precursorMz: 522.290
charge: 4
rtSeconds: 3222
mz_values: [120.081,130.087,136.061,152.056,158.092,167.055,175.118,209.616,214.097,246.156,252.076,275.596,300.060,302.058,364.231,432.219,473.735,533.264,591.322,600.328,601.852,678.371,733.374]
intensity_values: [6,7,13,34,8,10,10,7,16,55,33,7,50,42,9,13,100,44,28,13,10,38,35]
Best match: ILHVDNHIGISIAGLTADAR
Match probability: 0.90
Intensity explained: 31% | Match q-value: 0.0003 | Protein match: Proteasome subunit alpha type-1 (PSMA1, P25786) | Position in protein: 63-82 | Protein's organism: Homo sapiens | Measured neutral mass: 2085.131 Da | Order not fixed by the main ion series: I1-H3, V4-S11, I12-L15, A17-D18
Ions assigned:
* 246.156 = y2
* 533.264 = y5
* 591.322 = b11-H2O(2+)
* 600.328 = b11(2+)
* 432.219 = y4
* 175.118 = y1
* 364.231 = b3
* 158.092 = y1-NH3

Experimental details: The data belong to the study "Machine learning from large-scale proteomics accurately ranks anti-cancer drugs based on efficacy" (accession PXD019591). Material from Homo sapiens was analysed. Sample conditions: material: cancer cell line. Protease: trypsin. These spectra were measured on Q Exactive Plus.